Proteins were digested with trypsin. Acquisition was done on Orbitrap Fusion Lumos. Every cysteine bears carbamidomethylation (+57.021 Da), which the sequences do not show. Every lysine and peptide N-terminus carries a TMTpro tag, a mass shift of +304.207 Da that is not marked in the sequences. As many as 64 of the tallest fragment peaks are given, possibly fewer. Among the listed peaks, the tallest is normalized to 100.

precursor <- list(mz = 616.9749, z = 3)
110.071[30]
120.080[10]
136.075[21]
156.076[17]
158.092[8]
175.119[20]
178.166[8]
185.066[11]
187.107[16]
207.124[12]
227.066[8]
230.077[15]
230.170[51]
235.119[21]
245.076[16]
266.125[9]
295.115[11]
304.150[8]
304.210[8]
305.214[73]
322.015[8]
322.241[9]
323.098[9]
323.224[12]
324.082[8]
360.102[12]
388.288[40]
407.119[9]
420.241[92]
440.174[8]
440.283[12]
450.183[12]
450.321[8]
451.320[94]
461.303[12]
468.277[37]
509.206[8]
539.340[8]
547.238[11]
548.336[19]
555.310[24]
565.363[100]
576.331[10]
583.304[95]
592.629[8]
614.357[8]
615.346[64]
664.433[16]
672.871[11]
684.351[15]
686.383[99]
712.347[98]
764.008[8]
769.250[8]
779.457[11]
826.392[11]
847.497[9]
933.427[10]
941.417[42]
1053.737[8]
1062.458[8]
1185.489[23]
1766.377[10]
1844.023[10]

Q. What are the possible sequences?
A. DYENDEDVNK (99%)

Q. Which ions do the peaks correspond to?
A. Y immonium (136.075), int. DE-H2O (227.066), int. ND (230.077), int. DE (245.076), cleaved tag (305.214), int. DED (360.102), b1 (420.241), y1 (451.320), y2-NH3 (548.336), a2 (555.310), y2 (565.363), b2 (583.304), y3 (664.433), a3 (684.351), b3 (712.347), y4 (779.457), b4 (826.392), b5 (941.417), b7 (1185.489)

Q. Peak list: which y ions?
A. y1, y2, y3 and y4.

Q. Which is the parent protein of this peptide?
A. Trafficking protein particle complex subunit 3 (Trappc3, O55013), residues 33 to 42.

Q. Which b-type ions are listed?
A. b1, b2, b3, b4, b5 and b7.

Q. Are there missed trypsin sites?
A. There are none.